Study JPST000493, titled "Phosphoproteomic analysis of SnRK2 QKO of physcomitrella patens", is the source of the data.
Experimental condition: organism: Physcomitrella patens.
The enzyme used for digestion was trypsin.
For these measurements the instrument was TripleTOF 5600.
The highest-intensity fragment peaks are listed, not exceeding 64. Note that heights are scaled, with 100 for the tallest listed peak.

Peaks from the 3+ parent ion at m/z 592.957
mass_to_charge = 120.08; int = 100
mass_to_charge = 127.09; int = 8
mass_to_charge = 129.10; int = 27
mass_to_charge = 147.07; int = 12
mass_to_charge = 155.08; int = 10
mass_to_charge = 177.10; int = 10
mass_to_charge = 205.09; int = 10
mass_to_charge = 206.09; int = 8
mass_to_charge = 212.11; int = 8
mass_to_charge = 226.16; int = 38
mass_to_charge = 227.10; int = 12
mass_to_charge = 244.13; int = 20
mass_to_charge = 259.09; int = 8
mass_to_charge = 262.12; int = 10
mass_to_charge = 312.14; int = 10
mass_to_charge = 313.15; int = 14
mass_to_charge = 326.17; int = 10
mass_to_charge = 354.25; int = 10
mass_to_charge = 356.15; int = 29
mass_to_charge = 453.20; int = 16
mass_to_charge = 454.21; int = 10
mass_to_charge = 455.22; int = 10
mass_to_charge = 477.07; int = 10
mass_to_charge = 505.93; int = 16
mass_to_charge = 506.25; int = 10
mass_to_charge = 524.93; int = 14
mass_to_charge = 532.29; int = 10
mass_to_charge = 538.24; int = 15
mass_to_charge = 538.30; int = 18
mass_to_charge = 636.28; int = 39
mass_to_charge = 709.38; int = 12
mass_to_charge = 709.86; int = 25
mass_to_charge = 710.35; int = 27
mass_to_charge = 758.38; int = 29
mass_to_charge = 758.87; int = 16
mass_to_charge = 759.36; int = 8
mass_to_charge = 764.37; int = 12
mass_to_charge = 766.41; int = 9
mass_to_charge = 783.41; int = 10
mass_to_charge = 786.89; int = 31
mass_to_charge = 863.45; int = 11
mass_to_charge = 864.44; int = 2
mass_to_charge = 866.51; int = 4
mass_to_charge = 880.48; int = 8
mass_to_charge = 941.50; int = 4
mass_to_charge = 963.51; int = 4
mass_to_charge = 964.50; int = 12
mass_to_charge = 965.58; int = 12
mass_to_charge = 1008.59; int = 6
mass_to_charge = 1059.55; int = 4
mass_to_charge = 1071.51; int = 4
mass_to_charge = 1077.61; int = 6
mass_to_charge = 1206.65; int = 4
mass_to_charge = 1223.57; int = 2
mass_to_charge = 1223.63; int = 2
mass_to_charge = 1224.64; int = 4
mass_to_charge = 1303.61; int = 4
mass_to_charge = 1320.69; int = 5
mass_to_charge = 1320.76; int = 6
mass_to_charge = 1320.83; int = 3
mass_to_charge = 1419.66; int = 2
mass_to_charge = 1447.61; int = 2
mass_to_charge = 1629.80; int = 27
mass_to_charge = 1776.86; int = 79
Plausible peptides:
- FGGPPEEVTVKPKS[Phospho]PQ | near certain, 99%
Modifications: phosphorylation on S14; Calculated monoisotopic mass: 1775.8495 Da; Matched intensity: 72%; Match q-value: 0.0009; Measured neutral mass: 1775.849 Da
Marked peaks:
120.08,F immonium
1776.86,parent
636.28,y5
226.16,internal KP
786.89,y14 2+
356.15,internal PEE
758.38,y13 2+
1629.80,y15
709.86,y12 2+
244.13,y2
538.30,y5-H3PO4
453.20,internal PPEE
758.87,b14-NH3 2+
313.15,y3-H3PO4
524.93,y14 3+
227.10,y2-NH3
965.58,y9-H3PO4
147.07,y1
709.38,y13-H3PO4 2+
764.37,y6
964.50,y8
863.45,y7
205.09,b2
155.08,internal GP
177.10,a2
455.22,internal PEEV
532.29,y9 2+
766.41,y15-H3PO4 2+
259.09,internal EE
127.09,internal GP-CO
1320.69,y12-H3PO4
866.51,y8-H3PO4
1303.61,y11-H2O